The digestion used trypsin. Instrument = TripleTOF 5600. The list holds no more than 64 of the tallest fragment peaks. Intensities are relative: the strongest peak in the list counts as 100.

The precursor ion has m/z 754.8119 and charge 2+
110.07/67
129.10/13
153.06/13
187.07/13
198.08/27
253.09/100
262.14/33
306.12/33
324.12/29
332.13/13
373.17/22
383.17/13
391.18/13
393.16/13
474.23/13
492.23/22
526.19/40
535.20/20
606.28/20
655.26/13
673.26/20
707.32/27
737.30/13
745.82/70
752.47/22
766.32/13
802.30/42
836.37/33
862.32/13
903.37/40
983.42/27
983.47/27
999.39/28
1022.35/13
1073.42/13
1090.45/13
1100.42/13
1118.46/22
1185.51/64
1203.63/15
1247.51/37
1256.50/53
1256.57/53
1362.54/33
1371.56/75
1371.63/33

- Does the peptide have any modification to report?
  None.

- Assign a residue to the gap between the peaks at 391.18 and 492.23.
  Here the gap is 101.05, a match for threonine (T) with its residue mass of 101.05.

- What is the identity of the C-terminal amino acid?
  It is lysine (K).

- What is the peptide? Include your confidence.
  HDASDFETNTEDK (confidence 0.99)

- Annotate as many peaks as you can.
  110.07 -> imm. H | 187.07 -> int DA | 253.09 -> b2 | 262.14 -> y2 | 306.12 -> b3-18 | 373.17 -> y3-18 | 391.18 -> y3 | 393.16 -> b4-18 | 492.23 -> y4 | 526.19 -> b5 | 606.28 -> y5 | 655.26 -> b6-18 | 673.26 -> b6 | 707.32 -> y6 | 745.82 -> parent-18(2+) | 802.30 -> b7 | 836.37 -> y7 | 983.42 -> y8 | 999.39 -> b9-18 | 1090.45 -> a10 | 1100.42 -> b10-18 | 1118.46 -> b10 | 1185.51 -> y10 | 1371.56 -> y12

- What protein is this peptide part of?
  Disulfide-bond oxidoreductase YghU (yghU, Q46845), residues 273 to 285.

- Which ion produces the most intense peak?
  mz=253.09; ion=b2; description=the first 2 residues (HD), charge 1+

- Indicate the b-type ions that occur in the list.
  b2, b5, b6, b7 and b10.